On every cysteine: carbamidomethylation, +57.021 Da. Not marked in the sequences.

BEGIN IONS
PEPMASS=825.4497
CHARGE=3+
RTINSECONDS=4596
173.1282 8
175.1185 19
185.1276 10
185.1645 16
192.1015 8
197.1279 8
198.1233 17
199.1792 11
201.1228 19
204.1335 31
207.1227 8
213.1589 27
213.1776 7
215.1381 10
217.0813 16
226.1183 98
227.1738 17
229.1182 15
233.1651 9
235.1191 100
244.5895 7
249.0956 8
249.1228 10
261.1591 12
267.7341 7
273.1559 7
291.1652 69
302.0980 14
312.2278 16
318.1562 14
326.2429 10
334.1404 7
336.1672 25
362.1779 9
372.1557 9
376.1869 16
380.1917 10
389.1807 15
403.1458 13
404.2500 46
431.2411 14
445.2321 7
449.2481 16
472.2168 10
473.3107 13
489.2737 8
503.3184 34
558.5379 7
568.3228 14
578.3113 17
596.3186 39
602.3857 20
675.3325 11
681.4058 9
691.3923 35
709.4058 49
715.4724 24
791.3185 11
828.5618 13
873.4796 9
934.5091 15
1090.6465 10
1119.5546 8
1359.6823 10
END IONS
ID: PHTLFLPQYTDADFILVVLSGK (tentative) / PHTIFLPQYTDADFILVVLSGK (tentative)
Leucine and isoleucine cannot be told apart here.
Peaks accounted for under the best match: 173.1282 internal-LS-CO, 185.1645 internal-LV-CO, 197.1279 internal-TL-H2O, 198.1233 internal-PQ-CO, 199.1792 internal-IL-CO, 201.1228 internal-LS, 204.1335 y2, 207.1227 a2, 213.1589 internal-LV, 215.1381 internal-TL, 217.0813 internal-TD, 226.1183 internal-PQ, 227.1738 internal-IL, 233.1651 internal-LF-CO, 235.1191 b2, 261.1591 internal-LF, 273.1559 y3-H2O, 291.1652 y3, 302.0980 internal-DAD, 312.2278 internal-LVV, 318.1562 b3-H2O, 326.2429 internal-ILV, 334.1404 internal-ADF, 336.1672 b3, 376.1869 internal-DFI, 389.1807 internal-PQY, 403.1458 internal-TDAD, 404.2500 y4, 431.2411 b4-H2O, 449.2481 b4, 473.3107 internal-FILV, 489.2737 internal-DFIL, 503.3184 y5, 568.3228 a5, 578.3113 b5-H2O, 596.3186 b5, 602.3857 y6, 681.4058 a6, 691.3923 b6-H2O, 709.4058 b6, 715.4724 y7, 828.5618 y8, 934.5091 b8, 1090.6465 y10

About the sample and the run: Digestion of the proteins employed trypsin. Peptides were fragmented with HCD.